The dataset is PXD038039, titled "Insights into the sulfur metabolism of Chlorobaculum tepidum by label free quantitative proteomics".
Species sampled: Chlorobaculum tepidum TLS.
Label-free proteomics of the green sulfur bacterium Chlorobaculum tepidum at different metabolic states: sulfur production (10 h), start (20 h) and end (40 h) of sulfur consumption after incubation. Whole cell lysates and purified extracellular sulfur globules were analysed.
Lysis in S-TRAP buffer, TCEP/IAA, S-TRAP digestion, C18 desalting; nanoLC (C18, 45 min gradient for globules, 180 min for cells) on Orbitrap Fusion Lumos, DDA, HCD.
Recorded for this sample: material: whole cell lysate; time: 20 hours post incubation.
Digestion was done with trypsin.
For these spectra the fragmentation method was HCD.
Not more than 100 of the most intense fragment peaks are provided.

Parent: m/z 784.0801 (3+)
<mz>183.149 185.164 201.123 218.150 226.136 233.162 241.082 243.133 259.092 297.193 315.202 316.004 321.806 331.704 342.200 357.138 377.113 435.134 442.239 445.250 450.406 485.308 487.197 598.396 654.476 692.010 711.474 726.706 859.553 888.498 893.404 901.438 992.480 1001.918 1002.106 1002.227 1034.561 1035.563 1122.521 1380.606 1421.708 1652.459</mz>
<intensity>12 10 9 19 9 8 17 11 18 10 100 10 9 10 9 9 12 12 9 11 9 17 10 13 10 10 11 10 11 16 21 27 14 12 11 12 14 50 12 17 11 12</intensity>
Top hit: VLEFM(+15.99)QEVEEELFLLGIPAK, good, 90%
PTMs: oxidation on M5; Chemical formula: C109H172N22O33S; Intensity explained: 36%; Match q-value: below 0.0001; Protein match: Glutamine synthetase (glnA, Q8KCK4); Location: 249-268; Species: Chlorobaculum tepidum; Observed mass: 2349.218 Da; Order not shown by the fragments: V1-E3, F4-E7, E9-F13, G16-I17, A19-K20
Ion assignments: 218.15 y2+, 315.20 y3+, 485.31 y5+, 598.40 y6+, 711.47 y7+, 342.20 b3+, 893.40 b7+, 992.48 b8+, 201.12 y2-NH3+, 297.19 y3-H2O+, 185.16 a2+